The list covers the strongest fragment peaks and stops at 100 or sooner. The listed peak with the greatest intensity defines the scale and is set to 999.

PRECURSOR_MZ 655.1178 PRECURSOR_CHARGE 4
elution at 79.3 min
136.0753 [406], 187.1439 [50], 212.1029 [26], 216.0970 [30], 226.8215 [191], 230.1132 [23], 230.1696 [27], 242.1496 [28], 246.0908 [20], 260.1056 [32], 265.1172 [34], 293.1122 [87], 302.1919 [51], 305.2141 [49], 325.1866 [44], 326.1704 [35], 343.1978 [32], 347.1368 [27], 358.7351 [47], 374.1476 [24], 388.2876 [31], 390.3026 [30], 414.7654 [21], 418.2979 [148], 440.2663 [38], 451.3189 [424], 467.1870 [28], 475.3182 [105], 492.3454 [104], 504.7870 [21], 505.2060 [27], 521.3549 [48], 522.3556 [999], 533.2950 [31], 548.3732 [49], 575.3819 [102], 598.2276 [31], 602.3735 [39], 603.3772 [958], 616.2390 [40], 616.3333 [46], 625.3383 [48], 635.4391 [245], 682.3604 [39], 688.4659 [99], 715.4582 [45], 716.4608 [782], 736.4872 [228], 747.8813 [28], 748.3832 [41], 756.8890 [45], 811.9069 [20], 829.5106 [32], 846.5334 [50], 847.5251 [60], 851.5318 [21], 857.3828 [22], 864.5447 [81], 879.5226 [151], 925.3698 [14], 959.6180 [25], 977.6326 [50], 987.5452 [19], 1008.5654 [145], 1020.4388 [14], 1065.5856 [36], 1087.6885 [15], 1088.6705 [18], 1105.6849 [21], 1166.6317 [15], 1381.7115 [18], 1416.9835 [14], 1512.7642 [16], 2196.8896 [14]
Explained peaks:
522.36 y2
603.38 b3
716.46 b4
451.32 y1
136.08 imm. Y
635.44 y3
736.49 y4
879.52 b5
418.30 b1
1008.57 b6
475.32 b2
575.38 a3
688.47 a4
293.11 int YE
864.54 y5
847.53 y5-NH3
846.53 y5-H2O
977.63 y6
305.21 intact tag
325.19 int LQT-H2O
1065.59 b7
265.12 int YE-CO
343.20 int LQT
260.11 int MQ
216.10 int TN
390.30 a1
242.15 int QI
347.14 int TNM
212.10 int QT-H2O
959.62 y6-H2O
374.15 int NMQ
230.11 int QT
1105.68 y7
851.53 a5
246.09 int NM
1381.71 b10
1512.76 b11
1166.63 b8
Rank 1: [TMTpro]-IGQIYEGTTNMQLQTIAK[TMTpro], 99%
Elemental formula: C103[13C]14H195N25[15N]4O35S; Theoretical neutral mass: 2616.4442 Da; Explained intensity: 80%; Cleavages seen: 16 of 17; Source protein: Short/branched chain specific acyl-CoA dehydrogenase, mitochondrial (Bd1973, Q6MLN4); Measured neutral mass: 2616.442 Da; Residues the ladder does not order: T9-N10

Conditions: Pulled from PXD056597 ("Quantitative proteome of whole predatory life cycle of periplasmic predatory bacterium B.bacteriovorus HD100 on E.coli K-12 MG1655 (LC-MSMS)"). The sample is from Bdellovibrio bacteriovorus HD100. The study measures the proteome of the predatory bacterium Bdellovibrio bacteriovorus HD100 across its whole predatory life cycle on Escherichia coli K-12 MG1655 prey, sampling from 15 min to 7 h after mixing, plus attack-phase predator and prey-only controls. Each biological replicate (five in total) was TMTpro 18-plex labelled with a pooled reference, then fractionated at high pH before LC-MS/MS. Conditions of this sample: strain: HD100 and K-12 MG1655; material: cell pellet; genotype: wild type; medium: Ca/HEPES buffer. enzyme=trypsin. These spectra were measured on Orbitrap Fusion Lumos.